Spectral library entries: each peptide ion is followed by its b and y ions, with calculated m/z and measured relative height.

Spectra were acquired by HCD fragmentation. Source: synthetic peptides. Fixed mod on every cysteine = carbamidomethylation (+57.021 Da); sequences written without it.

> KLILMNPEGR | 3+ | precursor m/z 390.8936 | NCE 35
175.12	820	y1
181.10	23	y3++
229.62	519	y4++
232.14	486	y2
242.19	85	b2
355.27	252	b3
361.18	451	y3
458.24	999	y4
468.35	459	b4
572.28	128	y5
599.39	156	b5

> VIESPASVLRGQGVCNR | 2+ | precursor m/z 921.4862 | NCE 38
175.12	569	y1
213.16	999	b2
289.16	180	y2
342.20	331	b3
429.23	76	b4
449.19	102	y3
605.28	194	y5
623.33	101	y11++
707.37	269	y13++
733.34	90	y6
750.89	882	y14++
790.36	728	y7
1052.61	69	b10

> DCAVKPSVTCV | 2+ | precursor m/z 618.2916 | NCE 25
118.09	77	y1
276.06	527	b2
278.12	999	y2
347.10	612	b3
379.16	440	y3
429.21	28	b8++
446.17	461	b4
478.23	12	y4
479.74	119	b9++
559.75	90	b10++
574.27	53	b5
662.32	325	y6
758.35	37	b7
790.41	457	y7
857.42	428	b8
889.48	278	y8
958.47	560	b9
960.52	449	y9
1118.50	96	b10

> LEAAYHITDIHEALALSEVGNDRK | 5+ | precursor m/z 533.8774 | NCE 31
147.11	281	y1
243.13	422	b2
295.16	97	y5++
303.21	150	y2
314.17	58	b3
344.69	242	y6++
418.24	100	y3
452.73	124	y8++
513.60	184	y14+++
532.28	137	y4
544.79	80	y10++
551.30	382	y15+++
589.31	999	y5
601.33	88	y11++
623.32	67	y17+++
632.82	72	b11++
636.85	90	y12++
661.02	155	y18+++
688.37	579	y6
701.37	203	y13++
732.86	258	b13++
817.42	134	y7
824.92	177	b15++
904.45	175	y8

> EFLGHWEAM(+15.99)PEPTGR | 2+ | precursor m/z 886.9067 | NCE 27
175.12	94	y1
232.14	74	y2
277.12	173	b2
390.20	33	b3
430.24	576	y4
584.28	626	b5
656.34	999	y6
663.80	496	y11++
692.31	479	y12++
748.85	454	y13++
770.36	384	b6
803.37	249	y7
822.39	193	y14++
874.41	400	y8
899.40	253	b7
970.44	191	b8
1003.45	480	y9
1117.48	310	b9
1189.53	662	y10
1326.59	118	y11
1343.57	114	b11
1383.61	128	y12

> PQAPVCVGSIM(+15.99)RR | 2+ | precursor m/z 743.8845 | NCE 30
175.12	712	y1
226.12	999	b2
297.16	973	b3
331.22	55	y2
493.28	83	b5
595.81	494	y10++
631.33	492	y11++
695.36	179	y12++
752.38	160	b7
994.49	92	y8
1190.61	190	y10
1261.65	73	y11
1312.65	192	b12

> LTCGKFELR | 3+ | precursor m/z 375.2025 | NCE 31
175.12	282	y1
215.14	65	b2
282.66	4	y4++
288.20	652	y2
346.71	68	y5++
375.22	156	y6++
417.25	297	y3
455.23	629	y7++
505.76	303	y8++
564.31	999	y4
692.41	233	y5
749.43	965	y6
836.40	4	b7
909.46	75	y7

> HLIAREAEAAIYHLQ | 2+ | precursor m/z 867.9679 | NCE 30
147.08	842	y1
251.15	639	b2
260.16	352	y2
397.22	444	y3
496.27	349	b9++
531.79	999	b10++
560.28	113	y4
588.33	480	b11++
669.86	217	b12++
738.39	252	b13++